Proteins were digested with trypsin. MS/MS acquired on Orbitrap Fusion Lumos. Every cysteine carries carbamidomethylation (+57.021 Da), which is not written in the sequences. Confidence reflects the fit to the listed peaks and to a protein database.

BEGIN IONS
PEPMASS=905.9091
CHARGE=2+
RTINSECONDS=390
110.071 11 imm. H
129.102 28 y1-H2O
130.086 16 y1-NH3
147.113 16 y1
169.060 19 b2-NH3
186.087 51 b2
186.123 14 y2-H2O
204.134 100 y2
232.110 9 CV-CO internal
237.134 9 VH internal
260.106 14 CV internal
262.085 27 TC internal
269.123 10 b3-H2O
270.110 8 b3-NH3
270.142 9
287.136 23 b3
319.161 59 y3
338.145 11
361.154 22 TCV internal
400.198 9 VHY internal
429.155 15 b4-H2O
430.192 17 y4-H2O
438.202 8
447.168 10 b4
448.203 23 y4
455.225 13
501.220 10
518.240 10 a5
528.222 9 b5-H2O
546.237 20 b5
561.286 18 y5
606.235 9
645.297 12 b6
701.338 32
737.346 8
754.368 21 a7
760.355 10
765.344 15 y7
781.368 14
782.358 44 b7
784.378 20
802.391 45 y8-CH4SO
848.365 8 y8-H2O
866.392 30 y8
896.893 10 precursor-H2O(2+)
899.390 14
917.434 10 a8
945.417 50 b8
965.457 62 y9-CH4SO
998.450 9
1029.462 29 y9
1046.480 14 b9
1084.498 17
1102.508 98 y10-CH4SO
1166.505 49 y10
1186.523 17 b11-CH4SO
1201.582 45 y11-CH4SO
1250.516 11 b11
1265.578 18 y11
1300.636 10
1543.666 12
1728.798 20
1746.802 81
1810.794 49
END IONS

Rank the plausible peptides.
1) GQTCVVHYTGM[Oxidation]LEDGK, probability 99%

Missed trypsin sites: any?
No.